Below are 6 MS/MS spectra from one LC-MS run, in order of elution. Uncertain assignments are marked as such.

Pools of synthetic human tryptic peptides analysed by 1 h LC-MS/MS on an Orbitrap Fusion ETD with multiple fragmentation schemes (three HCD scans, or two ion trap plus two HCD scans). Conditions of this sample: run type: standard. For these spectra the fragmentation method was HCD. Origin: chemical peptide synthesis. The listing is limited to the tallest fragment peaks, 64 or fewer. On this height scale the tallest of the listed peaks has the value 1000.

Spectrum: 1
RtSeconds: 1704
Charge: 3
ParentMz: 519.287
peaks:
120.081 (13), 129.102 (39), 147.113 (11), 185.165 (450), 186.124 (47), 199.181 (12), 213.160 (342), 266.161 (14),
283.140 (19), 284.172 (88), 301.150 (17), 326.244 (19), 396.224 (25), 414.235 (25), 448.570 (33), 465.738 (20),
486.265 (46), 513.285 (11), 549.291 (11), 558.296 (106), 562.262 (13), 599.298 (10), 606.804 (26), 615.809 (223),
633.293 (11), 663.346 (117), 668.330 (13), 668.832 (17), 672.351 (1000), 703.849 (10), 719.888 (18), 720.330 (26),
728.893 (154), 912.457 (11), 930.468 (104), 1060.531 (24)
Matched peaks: 147.11 -> y1+ +K; 284.17 -> y2+ +H; 562.26 -> y4+ +YD; 633.29 -> y5+ +A; 720.33 -> y6+ +S; 930.47 -> y8+ +PI; 465.74 -> y8++; 558.30 -> y10++ +GK; 615.81 -> y11++ +D; 672.35 -> y12++ +L; 448.57 -> y12+++; 728.89 -> y13++ +L; 486.27 -> y13+++; 213.16 -> b2+ +VL; 326.24 -> b3+ +L; 129.10 -> y1-H2O+; 266.16 -> y2-H2O+; 912.46 -> y8-H2O+; 549.29 -> y10-H2O++; 606.80 -> y11-H2O++; 663.35 -> y12-H2O++; 719.89 -> y13-H2O++; 185.17 -> a2+; 513.29 -> prec-H2O+++; 186.12 -> GK internal; 301.15 -> DGK internal; 414.24 -> LDGK internal
Potential peptides:
1. VLLDGKPISAYDHK	99%

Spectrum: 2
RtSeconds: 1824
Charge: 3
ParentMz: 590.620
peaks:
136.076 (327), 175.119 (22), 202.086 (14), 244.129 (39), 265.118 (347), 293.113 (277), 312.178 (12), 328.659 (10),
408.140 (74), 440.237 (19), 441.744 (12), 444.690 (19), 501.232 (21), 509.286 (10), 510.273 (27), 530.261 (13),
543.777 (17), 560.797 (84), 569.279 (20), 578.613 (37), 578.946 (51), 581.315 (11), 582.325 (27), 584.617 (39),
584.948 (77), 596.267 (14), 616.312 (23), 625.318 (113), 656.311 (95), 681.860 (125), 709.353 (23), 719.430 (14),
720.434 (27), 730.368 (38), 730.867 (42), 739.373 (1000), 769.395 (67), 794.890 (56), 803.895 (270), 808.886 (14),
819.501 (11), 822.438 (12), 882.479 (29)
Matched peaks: 175.12 -> y1+ +R; 312.18 -> y2+ +H; 440.24 -> y3+ +Q; 569.28 -> y4+ +E; 656.31 -> y5+ +S; 328.66 -> y5++; 769.40 -> y6+ +L; 882.48 -> y7+ +L; 441.74 -> y7++; 510.27 -> y8++ +H; 560.80 -> y9++ +T; 625.32 -> y10++ +E; 681.86 -> y11++ +L; 739.37 -> y12++ +D; 803.90 -> y13++ +E; 293.11 -> b2+ +YE; 408.14 -> b3+ +D; 444.69 -> b7++; 501.23 -> b8++ +L; 616.31 -> y10-H2O++; 730.37 -> y12-H2O++; 730.87 -> y12-NH3++; 794.89 -> y13-H2O++; 265.12 -> a2+; 584.62 -> prec-H2O+++; 584.95 -> prec-NH3+++; 136.08 -> immonium Y
Potential peptides:
1. YEDLETHLLSEQHR	99%

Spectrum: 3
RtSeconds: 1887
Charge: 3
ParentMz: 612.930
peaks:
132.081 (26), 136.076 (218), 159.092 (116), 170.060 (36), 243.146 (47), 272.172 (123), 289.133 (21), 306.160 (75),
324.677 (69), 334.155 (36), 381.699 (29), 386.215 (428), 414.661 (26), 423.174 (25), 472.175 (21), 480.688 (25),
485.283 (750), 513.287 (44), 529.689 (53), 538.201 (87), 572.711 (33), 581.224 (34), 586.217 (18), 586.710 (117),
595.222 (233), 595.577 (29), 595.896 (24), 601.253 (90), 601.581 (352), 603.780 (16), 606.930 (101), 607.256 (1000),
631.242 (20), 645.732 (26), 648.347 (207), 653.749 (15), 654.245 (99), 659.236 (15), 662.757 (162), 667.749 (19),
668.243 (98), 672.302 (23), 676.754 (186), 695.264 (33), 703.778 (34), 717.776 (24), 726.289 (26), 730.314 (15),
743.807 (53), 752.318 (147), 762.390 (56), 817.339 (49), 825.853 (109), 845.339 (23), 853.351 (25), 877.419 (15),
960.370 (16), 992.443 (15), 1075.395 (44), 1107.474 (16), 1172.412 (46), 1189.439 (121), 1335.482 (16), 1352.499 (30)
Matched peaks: 272.17 -> y2+ +PR; 386.22 -> y3+ +N; 485.28 -> y4+ +V; 243.15 -> y4++; 648.35 -> y5+ +Y; 324.68 -> y5++; 762.39 -> y6+ +N; 381.70 -> y6++; 877.42 -> y7+ +D; 992.44 -> y8+ +D; 1107.47 -> y9+ +D; 603.78 -> y10++ +V; 672.30 -> y11++ +H; 752.32 -> y12++ +C(+57.02); 825.85 -> y13++ +F; 334.16 -> b2+ +WF; 631.24 -> b4+ +C(+57.02)H; 730.31 -> b5+ +V; 845.34 -> b6+ +D; 423.17 -> b6++; 960.37 -> b7+ +D; 480.69 -> b7++; 1075.40 -> b8+ +D; 538.20 -> b8++; 1189.44 -> b9+ +N; 595.22 -> b9++; 1352.50 -> b10+ +Y; 676.75 -> b10++; 726.29 -> b11++ +V; 743.81 -> y12-NH3++; 817.34 -> y13-NH3++; 1172.41 -> b9-NH3+; 586.22 -> b9-H2O++; 586.71 -> b9-NH3++; 1335.48 -> b10-NH3+; 667.75 -> b10-H2O++; 668.24 -> b10-NH3++; 717.78 -> b11-NH3++; 306.16 -> a2+; 606.93 -> prec-H2O+++; 607.26 -> prec-NH3+++; 136.08 -> immonium Y; 159.09 -> immonium W
Potential peptides:
1. WFC(+57.02)HVDDDNYVNPR	99%

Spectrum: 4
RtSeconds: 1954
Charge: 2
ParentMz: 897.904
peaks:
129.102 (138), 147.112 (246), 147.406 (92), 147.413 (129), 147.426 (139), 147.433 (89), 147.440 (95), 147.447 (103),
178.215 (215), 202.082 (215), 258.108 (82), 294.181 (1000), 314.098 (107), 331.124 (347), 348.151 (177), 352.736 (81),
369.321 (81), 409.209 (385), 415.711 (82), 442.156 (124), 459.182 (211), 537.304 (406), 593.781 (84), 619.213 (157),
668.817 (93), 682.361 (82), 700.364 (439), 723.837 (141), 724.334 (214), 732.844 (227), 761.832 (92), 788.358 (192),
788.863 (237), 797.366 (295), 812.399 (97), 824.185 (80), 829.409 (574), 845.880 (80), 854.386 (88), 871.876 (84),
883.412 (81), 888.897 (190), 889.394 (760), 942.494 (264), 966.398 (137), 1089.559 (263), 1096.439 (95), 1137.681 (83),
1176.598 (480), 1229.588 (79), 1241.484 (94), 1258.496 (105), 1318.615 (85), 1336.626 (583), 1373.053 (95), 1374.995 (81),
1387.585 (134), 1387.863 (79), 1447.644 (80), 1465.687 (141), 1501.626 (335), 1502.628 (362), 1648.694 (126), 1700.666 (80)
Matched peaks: 147.11 -> y1+ +K; 294.18 -> y2+ +F; 409.21 -> y3+ +D; 537.30 -> y4+ +K; 700.36 -> y5+ +Y; 829.41 -> y6+ +E; 942.49 -> y7+ +I; 1089.56 -> y8+ +F; 1176.60 -> y9+ +S; 1336.63 -> y10+ +C(+57.02); 668.82 -> y10++; 732.84 -> y11++ +Q; 797.37 -> y12++ +E; 854.39 -> y13++ +N; 202.08 -> b2+ +SN; 331.12 -> b3+ +E; 459.18 -> b4+ +Q; 619.21 -> b5+ +C(+57.02); 966.40 -> b8+ +SFI; 1258.50 -> b10+ +EY; 1501.63 -> b12+ +KD; 1648.69 -> b13+ +F; 129.10 -> y1-H2O+; 682.36 -> y5-H2O+; 1318.62 -> y10-H2O+; 1447.64 -> y11-NH3+; 723.84 -> y11-H2O++; 724.33 -> y11-NH3++; 788.36 -> y12-H2O++; 845.88 -> y13-NH3++; 314.10 -> b3-NH3+; 442.16 -> b4-NH3+; 1241.48 -> b10-NH3+; 888.90 -> prec-H2O++; 889.39 -> prec-NH3++; 258.11 -> EQ internal; 788.86 -> y12-H2O++ iso1; 1502.63 -> b12+ iso1
Potential peptides:
1. SNEQC(+57.02)SFIEYKDFK	99%

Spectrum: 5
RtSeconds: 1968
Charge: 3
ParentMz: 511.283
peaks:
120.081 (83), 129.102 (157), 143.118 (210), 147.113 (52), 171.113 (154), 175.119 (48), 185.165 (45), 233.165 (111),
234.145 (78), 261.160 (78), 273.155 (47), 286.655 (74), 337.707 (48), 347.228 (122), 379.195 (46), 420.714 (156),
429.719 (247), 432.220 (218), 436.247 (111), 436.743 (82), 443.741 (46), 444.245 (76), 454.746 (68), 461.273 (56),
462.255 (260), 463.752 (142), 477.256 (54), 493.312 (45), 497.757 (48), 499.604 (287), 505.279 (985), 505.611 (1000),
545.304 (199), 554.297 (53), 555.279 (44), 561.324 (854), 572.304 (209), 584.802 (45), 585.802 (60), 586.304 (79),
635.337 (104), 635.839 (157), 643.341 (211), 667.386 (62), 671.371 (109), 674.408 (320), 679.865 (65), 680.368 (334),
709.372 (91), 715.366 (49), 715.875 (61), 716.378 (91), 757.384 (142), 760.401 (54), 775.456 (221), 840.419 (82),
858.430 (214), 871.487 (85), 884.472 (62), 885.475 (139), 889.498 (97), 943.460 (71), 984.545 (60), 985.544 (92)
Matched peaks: 147.11 -> y1+ +K; 234.15 -> y2+ +S; 347.23 -> y3+ +L; 462.26 -> y4+ +D; 561.32 -> y5+ +V; 674.41 -> y6+ +L; 337.71 -> y6++; 775.46 -> y7+ +T; 889.50 -> y8+ +N; 444.25 -> b4+; 572.30 -> b5+ +Q; 286.66 -> b5++; 643.34 -> b6+ +A; 757.38 -> b7+ +N; 379.20 -> b7++; 858.43 -> b8+ +T; 429.72 -> b8++; 129.10 -> y1-H2O+; 871.49 -> y8-H2O+; 436.25 -> y8-H2O++; 436.74 -> y8-NH3++; 554.30 -> b5-H2O+; 555.28 -> b5-NH3+; 840.42 -> b8-H2O+; 420.71 -> b8-H2O++; 477.26 -> b9-H2O++; 505.28 -> prec-H2O+++; 505.61 -> prec-NH3+++
Potential peptides:
1. KLSDQANTLVDLSK	99%

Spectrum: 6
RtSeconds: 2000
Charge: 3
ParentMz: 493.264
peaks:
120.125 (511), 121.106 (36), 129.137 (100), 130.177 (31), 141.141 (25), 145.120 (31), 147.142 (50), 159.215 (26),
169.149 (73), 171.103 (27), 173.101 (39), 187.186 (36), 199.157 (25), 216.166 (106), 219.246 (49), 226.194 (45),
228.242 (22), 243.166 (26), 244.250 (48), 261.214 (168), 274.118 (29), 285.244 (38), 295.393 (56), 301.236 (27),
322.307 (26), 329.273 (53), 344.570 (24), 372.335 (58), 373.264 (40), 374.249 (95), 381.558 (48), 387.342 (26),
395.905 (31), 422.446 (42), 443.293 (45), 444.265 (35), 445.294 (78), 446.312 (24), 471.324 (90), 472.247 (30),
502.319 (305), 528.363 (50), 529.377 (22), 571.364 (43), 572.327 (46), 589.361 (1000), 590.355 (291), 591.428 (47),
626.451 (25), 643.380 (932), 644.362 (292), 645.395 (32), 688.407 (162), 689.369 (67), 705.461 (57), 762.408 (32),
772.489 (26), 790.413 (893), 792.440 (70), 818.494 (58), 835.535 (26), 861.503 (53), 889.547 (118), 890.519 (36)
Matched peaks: 688.41 -> y7+
Potential peptides:
1. RQSVGDFVSGALNK	60%